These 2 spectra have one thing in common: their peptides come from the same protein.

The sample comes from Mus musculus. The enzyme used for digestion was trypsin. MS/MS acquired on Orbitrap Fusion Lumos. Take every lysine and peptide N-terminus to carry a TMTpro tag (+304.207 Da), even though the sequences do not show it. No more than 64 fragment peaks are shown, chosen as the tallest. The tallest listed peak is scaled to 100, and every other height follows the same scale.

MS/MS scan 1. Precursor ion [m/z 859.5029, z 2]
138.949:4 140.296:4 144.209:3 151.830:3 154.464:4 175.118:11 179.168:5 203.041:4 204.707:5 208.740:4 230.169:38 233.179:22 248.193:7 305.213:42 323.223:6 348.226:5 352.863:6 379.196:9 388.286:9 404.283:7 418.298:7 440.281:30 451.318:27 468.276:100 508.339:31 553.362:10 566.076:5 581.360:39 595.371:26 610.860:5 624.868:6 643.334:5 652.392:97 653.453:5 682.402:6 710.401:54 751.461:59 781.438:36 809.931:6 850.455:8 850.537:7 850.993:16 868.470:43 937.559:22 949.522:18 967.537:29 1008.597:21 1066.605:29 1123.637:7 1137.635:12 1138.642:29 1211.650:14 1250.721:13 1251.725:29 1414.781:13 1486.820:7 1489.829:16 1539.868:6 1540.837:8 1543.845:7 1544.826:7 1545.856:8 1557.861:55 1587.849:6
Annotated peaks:
  451.318 y1 +K
  508.339 y2 +G
  595.371 y3 +S
  652.392 y4 +G
  751.461 y5 +V
  937.559 y7 +SV
  1008.597 y8 +A
  1137.635 y9 +E
  1250.721 y10 +I
  468.276 b1 +Y
  581.360 b2 +I
  710.401 b3 +E
  781.438 b4 +A
  868.470 b5 +S
  967.537 b6 +V
  1066.605 b7 +V
  1123.637 b8 +G
  850.455 b5-H2O
  949.522 b6-H2O
  440.281 a1
  553.362 a2
  682.402 a3
  850.993 precursor-NH3 2+
  305.213 cleaved tag
Hits:
  YIEASVVGSGK | 99%

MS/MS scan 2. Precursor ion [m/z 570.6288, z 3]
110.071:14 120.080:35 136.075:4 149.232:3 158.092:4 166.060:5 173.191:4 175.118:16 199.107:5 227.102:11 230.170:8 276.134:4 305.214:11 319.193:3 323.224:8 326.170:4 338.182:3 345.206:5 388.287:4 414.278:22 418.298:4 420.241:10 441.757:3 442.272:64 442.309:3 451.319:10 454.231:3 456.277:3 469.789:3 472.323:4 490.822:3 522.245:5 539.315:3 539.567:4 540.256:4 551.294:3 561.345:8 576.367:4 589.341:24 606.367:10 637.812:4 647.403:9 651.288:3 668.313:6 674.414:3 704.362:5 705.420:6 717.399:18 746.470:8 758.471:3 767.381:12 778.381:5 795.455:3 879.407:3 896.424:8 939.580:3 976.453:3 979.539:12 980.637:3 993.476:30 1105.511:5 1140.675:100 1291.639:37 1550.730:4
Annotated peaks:
  175.118 y1 +R
  338.182 y2 +Y
  540.256 y3 +W(ox)
  668.313 y4 +Q
  767.381 y5 +V
  896.424 y6 +E
  993.476 y7 +P
  442.272 b1 +H
  589.341 b2 +F
  717.399 b3 +Q
  158.092 y1-NH3
  522.245 y3-H2O
  651.288 y4-NH3
  976.453 y7-NH3
  414.278 a1
  561.345 a2
  199.107 internal-PE-CO
  227.102 internal-PE
  276.134 internal-FQ
  326.170 internal-PEV
  454.231 internal-QPEV
  110.071 immonium H
  120.080 immonium F
  136.075 immonium Y
  305.214 cleaved tag
Hits:
  HFQPEVQW(ox)YR | 90%

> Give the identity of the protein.
Myomesin-1 (Myom1, Q62234).